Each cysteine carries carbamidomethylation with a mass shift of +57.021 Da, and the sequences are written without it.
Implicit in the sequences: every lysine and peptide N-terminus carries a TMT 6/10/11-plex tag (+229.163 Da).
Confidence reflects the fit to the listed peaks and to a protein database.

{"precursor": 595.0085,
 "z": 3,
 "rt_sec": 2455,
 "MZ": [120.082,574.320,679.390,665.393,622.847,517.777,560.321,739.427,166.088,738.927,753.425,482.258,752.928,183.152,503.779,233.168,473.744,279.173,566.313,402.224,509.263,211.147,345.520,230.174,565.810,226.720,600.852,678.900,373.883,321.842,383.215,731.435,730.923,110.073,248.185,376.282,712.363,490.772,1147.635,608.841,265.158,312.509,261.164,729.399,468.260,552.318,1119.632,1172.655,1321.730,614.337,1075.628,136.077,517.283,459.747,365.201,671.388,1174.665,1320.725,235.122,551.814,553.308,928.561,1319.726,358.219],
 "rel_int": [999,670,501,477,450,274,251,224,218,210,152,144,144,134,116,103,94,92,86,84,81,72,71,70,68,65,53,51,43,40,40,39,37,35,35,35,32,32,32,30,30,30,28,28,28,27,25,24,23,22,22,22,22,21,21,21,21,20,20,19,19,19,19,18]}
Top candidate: GDGGGRPHALPIFLF, almost certain, 99%
Modifications: only the fixed ones; Explained intensity: 66%; Bonds covered: 9 of 14; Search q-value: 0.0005; Neutral mass: 1782.004 Da
Fragment annotation: 110.07: imm. H, 120.08: imm. F, 166.09: y1, 183.15: internal LP-CO, 211.15: internal LP, 230.17: cleaved tag, 235.12: internal PH, 261.16: y2-H2O, 279.17: y2, 358.22: internal PIF, 365.20: b6 2+, 402.22: b2, 473.74: b8-NH3 2+, 482.26: b8 2+, 509.26: b9-NH3 2+, 517.78: b9 2+, 565.81: b10-NH3 2+, 566.31: b10-NH3 2+ isotope, 574.32: b10 2+, 614.34: b11-NH3 2+, 622.85: b11 2+, 679.39: b12 2+, 712.36: b6-NH3, 729.40: b6, 752.93: b13 2+, 753.43: b13 2+ isotope, 1119.63: a10, 1147.64: b10

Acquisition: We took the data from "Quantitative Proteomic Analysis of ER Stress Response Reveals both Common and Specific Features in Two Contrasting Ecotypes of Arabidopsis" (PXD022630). Taxon: Arabidopsis thaliana. Conditions of this sample: material: whole seedlings. Digest: trypsin. Acquisition: HCD on Q Exactive.